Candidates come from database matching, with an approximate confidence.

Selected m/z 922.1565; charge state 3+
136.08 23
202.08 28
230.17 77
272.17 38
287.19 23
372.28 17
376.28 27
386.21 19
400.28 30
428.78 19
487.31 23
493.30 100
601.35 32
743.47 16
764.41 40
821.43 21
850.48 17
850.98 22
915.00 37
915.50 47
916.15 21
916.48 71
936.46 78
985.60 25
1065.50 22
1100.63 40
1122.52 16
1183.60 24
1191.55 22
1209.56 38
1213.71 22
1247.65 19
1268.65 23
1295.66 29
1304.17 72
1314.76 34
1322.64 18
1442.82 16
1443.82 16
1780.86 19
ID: [+229.1629]-GLSGGYGDEGSLQTIDEIK[+229.1629]NPR (confidence 0.99)
Modifications: a TMT 6/10/11-plex tag on the N-terminus and a TMT 6/10/11-plex tag on K19; Share of listed intensity explained: 81%; Precursor neutral mass: 2763.448 Da
Peak labels:
m/z 272.17: y2
m/z 386.21: y3
m/z 743.47: y4
m/z 428.78: y5²⁺
m/z 985.60: y6
m/z 493.30: y6²⁺
m/z 1100.63: y7
m/z 1213.71: y8
m/z 1314.76: y9
m/z 1442.82: y10
m/z 850.48: y13²⁺
m/z 915.00: y14²⁺
m/z 287.19: b1
m/z 400.28: b2
m/z 487.31: b3
m/z 601.35: b5
m/z 764.41: b6
m/z 821.43: b7
m/z 936.46: b8
m/z 1065.50: b9
m/z 1122.52: b10
m/z 1209.56: b11
m/z 1322.64: b12
m/z 1191.55: b11-H2O
m/z 372.28: a2
m/z 916.15: parent-H2O³⁺
m/z 916.48: parent-NH3³⁺
m/z 136.08: Imm-Y
m/z 230.17: whole tag
m/z 850.98: y13²⁺ isotope
m/z 915.50: y14²⁺ isotope
m/z 1443.82: y10 isotope

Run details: The sample under study is from Chryseobacterium sp. P567. Experimental condition: strain: WX1; material: cells; time: 24 h; medium: doxycycline degradation medium. The peptides result from digestion with trypsin. The fragmentation method was HCD, and the measurements were made on Orbitrap Exploris 480.